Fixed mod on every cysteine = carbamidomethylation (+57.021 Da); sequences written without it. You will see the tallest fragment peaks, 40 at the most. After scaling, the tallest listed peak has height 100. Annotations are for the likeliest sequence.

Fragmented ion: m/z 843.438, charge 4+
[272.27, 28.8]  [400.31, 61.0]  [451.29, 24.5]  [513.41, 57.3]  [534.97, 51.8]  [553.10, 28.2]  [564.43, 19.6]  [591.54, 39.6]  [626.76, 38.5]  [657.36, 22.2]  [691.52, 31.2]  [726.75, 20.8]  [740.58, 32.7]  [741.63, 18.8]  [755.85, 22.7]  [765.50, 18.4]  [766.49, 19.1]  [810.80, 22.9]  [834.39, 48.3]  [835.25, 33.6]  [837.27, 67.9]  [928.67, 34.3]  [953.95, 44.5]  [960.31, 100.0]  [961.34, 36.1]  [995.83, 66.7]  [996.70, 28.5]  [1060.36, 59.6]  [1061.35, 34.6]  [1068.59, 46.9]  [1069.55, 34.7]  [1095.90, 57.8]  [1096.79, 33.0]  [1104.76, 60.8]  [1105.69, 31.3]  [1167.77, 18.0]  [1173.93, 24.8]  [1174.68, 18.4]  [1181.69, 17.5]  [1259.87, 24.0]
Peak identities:
mz,ion
272.27,y2
400.31,y4
513.41,y5
740.58,y7
1096.79,y11
1167.77,y12
960.31,y19(2+)
995.83,y20(2+)
1060.36,y21(2+)
1095.90,y22(2+)
657.36,b6
1068.59,b10
1181.69,b11
591.54,b11(2+)
691.52,b13(2+)
726.75,b14(2+)
1173.93,b23(2+)
1259.87,b25(2+)
953.95,b28(3+)
534.97,b10(2+) or y16(3+)
741.63,y7+i
1069.55,b10+i
ID: YIDHGAPADQLAEAGLM[Oxidation]PSHIAATALNLIGAPR
Assignment confidence: 99%
Lower-ranked matches: none found
Modifications: oxidation on M17; Explained intensity: 60%; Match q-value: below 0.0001; Measured neutral mass: 3369.723 Da; Order not fixed by the main ion series: Y1-A6, P7-Q10, G15-I21, T24-A25, N27-L28, G30-A31, P32-R33

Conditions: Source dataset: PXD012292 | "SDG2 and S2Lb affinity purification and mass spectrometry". The sample was taken from Arabidopsis thaliana. Experimental condition: material: seedlings; time: 10 days old. Protein digestion was performed with trypsin. Instrument used: Orbitrap Fusion. Expect fragment mass errors of up to 0.5 m/z.